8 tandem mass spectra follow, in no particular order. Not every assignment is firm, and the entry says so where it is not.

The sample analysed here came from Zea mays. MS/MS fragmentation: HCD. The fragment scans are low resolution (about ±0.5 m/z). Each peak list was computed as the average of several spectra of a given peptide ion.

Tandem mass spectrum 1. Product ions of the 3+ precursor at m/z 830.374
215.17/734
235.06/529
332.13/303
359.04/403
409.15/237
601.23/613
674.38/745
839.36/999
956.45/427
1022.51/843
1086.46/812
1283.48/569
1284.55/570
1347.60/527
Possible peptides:
- VEESGVDALEINFSC[Carbamidomethyl]PHGM[Oxidation]PER (low, 60%)
Assigned peaks:
ion	m/z
b6	601.23
y11²⁺	674.38
y7	839.36
y9	1086.46
y11	1347.60

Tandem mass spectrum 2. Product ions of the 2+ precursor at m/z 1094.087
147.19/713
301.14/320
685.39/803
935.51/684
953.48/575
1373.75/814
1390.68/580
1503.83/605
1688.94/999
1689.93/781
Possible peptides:
- SSIWNNLHPNQVIGQPAAIK (low, 60%)
Assigned peaks:
ion	m/z
y1 or a2	147.19
b6-NH3	685.39
b8-NH3	935.51
b12-NH3	1373.75
b12	1390.68
b13	1503.83
b15	1688.94
b15+i	1689.93

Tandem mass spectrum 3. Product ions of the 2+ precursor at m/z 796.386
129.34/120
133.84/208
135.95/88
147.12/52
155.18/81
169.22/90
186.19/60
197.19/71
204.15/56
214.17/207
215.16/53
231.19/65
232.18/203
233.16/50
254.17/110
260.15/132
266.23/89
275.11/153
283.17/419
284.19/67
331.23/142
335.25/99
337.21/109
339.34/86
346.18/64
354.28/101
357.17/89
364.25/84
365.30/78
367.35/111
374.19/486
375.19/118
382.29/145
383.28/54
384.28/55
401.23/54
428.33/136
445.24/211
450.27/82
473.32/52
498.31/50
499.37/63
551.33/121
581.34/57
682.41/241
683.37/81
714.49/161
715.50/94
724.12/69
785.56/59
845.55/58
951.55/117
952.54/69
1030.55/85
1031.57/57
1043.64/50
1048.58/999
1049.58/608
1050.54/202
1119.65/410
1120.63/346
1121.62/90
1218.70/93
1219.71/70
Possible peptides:
- VNC[Carbamidomethyl]VAPGVIMTDMGK (very high, 99%)
Share of listed intensity explained: 54% | Residues the ladder does not order: V1-N2, G7-I9
Assigned peaks:
ion	m/z
y1	147.12
b2-NH3	197.19
y2	204.15
b2	214.17
y3	335.25
a3	346.18
b3-NH3	357.17
b3	374.19
b3+i	375.19
a4	445.24
y4	450.27
b4	473.32
y5	551.33
y6	682.41
y6+i	683.37
y9	951.55
y9+i	952.54
y10-H2O	1030.55
y10	1048.58
y10+i	1049.58
y11	1119.65
y11+i	1120.63
y12	1218.70
y12+i	1219.71

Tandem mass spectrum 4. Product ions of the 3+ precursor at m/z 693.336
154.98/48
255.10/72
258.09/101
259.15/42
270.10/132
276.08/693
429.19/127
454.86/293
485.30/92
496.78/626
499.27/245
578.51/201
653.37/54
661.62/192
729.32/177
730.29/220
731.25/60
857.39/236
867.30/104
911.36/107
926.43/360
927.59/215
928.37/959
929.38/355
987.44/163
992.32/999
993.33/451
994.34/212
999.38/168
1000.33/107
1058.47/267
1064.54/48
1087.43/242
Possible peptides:
- RISTVDGQSAAPTANM[Oxidation]ADTR (high, 90%)
Share of listed intensity explained: 52% | Residues the ladder does not order: R1-I2, S3-G7, S9-A11, P12-D18, T19-R20
Assigned peaks:
ion	m/z
y2-H2O	258.09
b2	270.10
y2	276.08
b8²⁺	429.19
y9²⁺	496.78
b10-H2O²⁺	499.27
b7	729.32
b8	857.39
b9-H2O	926.43
b9-H2O+i	927.59
y9	992.32
y9+i	993.33

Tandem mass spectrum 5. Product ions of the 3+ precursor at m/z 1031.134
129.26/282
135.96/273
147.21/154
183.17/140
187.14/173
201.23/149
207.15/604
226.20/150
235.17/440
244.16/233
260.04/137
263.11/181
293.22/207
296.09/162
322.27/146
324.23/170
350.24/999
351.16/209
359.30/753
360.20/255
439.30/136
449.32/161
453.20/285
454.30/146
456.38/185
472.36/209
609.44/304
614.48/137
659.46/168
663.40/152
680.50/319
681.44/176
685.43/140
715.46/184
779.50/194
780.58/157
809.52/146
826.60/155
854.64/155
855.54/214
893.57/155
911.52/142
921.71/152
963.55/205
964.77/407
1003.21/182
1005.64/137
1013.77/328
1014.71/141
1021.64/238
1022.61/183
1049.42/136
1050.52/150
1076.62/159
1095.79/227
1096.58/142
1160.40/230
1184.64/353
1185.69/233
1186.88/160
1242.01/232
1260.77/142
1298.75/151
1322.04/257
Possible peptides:
- SFDVC[Carbamidomethyl]YEYVSDQGN[Deamidated]ELYELVAHLPDK (low, 60%)
- SFDVC[Carbamidomethyl]YEYVSDQ[Deamidated]GNELYELVAHLPDK (very low, 35%)
Assigned peaks, taking the likeliest candidate:
ion	m/z
y1	147.21
a2	207.15
b2	235.17
a3	322.27
b3	350.24
b3+i	351.16
y3	359.30
y3+i	360.20
b4	449.32
y4	472.36
y5	609.44
y6-NH3	663.40
y6	680.50
y6+i	681.44
y7	779.50
y16²⁺	921.71
y17²⁺	964.77
y9	1021.64
y9+i	1022.61
y10	1184.64
y10+i	1185.69
b21²⁺ or y21²⁺	1242.01

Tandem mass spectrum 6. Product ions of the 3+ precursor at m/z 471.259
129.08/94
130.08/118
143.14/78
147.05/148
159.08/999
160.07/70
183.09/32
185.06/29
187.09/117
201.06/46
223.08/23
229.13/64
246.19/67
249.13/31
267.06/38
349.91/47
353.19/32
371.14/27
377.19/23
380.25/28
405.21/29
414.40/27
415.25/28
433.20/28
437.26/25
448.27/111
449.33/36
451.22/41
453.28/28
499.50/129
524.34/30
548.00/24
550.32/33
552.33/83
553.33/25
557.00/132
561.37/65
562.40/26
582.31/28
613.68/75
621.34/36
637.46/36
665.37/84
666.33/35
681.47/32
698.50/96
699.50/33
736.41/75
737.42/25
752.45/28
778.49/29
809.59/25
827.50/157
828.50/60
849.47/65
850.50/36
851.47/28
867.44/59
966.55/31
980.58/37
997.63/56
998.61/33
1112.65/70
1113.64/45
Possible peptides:
- SVIDGIEHIAMVK (very high, 99%)
Share of listed intensity explained: 65% | Residues the ladder does not order: S1-V2, G5-I6
Assigned peaks:
ion	m/z
y1-H2O	129.08
y1-NH3	130.08
y1	147.05
a2	159.08
b2	187.09
y2-NH3	229.13
y2	246.19
y6²⁺	349.91
y3	377.19
y7²⁺	414.40
b4	415.25
y4	448.27
y4+i	449.33
y9²⁺	499.50
y10²⁺	557.00
y5	561.37
y5+i	562.40
y6	698.50
y6+i	699.50
y7	827.50
y7+i	828.50
y9-NH3	980.58
y9	997.63
y9+i	998.61
y10	1112.65
y10+i	1113.64

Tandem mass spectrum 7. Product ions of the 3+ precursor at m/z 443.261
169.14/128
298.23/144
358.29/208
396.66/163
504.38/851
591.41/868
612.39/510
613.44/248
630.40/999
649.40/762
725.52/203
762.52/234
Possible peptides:
- RLSLPLGSTLDR (low, 60%)
Assigned peaks:
ion	m/z
y4	504.38
y5	591.41

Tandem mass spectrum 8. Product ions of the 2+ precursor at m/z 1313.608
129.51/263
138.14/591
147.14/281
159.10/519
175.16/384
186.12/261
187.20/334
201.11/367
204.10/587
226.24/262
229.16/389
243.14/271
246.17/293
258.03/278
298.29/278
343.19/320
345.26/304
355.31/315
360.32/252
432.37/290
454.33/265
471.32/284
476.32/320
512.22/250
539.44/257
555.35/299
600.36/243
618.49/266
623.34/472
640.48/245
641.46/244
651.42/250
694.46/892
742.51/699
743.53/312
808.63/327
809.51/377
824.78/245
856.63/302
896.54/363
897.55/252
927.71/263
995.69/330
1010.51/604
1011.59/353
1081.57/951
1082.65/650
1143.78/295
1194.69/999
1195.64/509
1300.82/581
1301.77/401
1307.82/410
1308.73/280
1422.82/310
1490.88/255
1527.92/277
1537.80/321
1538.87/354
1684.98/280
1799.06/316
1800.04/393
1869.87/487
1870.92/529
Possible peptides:
- VENQEGVAN[Deamidated]FDDILANSDAFMVAR (high, 90%)
Share of listed intensity explained: 52% | Residues the ladder does not order: V1-E2, G6-V7
Assigned peaks:
ion	m/z
y1	175.16
a2	201.11
b2	229.16
y2	246.17
b3	343.19
y3	345.26
b4-NH3	454.33
b4	471.32
y4	476.32
b5	600.36
y5	623.34
y6	694.46
y7	809.51
y8	896.54
y8+i	897.55
y9	1010.51
y9+i	1011.59
y10	1081.57
y10+i	1082.65
y11	1194.69
y11+i	1195.64
y12	1307.82
y12+i	1308.73
y13	1422.82
y14	1537.80
y14+i	1538.87
y15	1684.98
y16	1800.04
y17	1870.92